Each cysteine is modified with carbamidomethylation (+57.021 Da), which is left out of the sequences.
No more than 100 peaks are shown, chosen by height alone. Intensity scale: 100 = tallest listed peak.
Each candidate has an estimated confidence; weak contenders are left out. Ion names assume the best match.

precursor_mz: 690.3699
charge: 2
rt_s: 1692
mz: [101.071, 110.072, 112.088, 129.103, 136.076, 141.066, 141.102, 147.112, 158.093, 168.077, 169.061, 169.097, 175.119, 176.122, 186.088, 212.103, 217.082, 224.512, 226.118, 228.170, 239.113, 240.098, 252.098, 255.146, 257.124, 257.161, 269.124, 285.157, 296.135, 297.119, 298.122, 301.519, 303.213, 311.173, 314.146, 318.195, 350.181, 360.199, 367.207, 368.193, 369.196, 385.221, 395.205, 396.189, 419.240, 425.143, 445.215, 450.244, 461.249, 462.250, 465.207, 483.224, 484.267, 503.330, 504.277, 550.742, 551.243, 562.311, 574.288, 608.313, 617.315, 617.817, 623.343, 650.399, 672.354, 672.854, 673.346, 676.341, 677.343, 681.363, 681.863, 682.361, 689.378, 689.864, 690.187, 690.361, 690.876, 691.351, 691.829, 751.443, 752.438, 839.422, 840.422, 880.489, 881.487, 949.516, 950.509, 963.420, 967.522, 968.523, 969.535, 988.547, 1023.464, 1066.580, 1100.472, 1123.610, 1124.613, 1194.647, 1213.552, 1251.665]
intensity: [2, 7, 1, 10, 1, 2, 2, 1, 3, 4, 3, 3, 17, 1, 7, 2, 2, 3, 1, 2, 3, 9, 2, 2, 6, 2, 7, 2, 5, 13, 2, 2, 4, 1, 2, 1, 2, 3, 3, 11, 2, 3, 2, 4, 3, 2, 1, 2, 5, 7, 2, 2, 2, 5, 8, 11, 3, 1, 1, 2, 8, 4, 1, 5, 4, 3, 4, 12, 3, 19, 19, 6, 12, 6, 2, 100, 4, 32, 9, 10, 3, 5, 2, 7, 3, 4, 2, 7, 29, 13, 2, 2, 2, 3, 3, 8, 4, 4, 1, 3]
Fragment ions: 147.112 [y_1+ +K] | 303.213 [y_2+ +R] | 503.330 [y_4+ +TV] | 650.399 [y_5+ +F] | 751.443 [y_6+ +T] | 880.489 [y_7+ +E] | 967.522 [y_8+ +S] | 484.267 [y_8++] | 1066.580 [y_9+ +V] | 1123.610 [y_10+ +G] | 562.311 [y_10++] | 1194.647 [y_11+ +A] | 1251.665 [y_12+ +G] | 186.088 [b_2+ +QG] | 257.124 [b_3+ +A] | 314.146 [b_4+ +G] | 617.315 [b_12++] | 129.103 [y_1-H2O+] | 949.516 [y_8-H2O+] | 168.077 [b_2-H2O+] | 169.061 [b_2-NH3+] | 239.113 [b_3-H2O+] | 240.098 [b_3-NH3+] | 296.135 [b_4-H2O+] | 297.119 [b_4-NH3+] | 395.205 [b_5-H2O+] | 396.189 [b_5-NH3+] | 483.224 [b_6-NH3+] | 608.313 [b_12-H2O++] | 101.071 [a_1+] | 158.093 [a_2+] | 681.363 [parent-H2O++] | 217.082 [int(SE)] | 285.157 [int(GAGV)] | 112.088 [immonium R-NH3] | 298.122 [b_4-NH3+ isotope] | 617.817 [b_12++ isotope] | 681.863 [parent-H2O++ isotope] | 682.361 [parent-H2O++ 2nd isotope] | 881.487 [y_7+ isotope] | 968.523 [y_8+ isotope] | 969.535 [y_8+ 2nd isotope] | 1124.613 [y_10+ isotope]
Likeliest peptide: QGAGVSETFTVRK (0.99)
Mods: none
Intensity explained: 42%
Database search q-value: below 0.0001
Protein: Large ribosomal subunit protein bL19 (rplS, A0ABY6ICF9)
Position in protein: 51-63
Protein's organism: Streptomyces peucetius

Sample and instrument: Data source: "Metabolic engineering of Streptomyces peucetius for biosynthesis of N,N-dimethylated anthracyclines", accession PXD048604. Taxonomy: Streptomyces peucetius subsp. caesius. Cleaved with trypsin. Tandem mass spectra were obtained on Q Exactive HF by means of HCD fragmentation.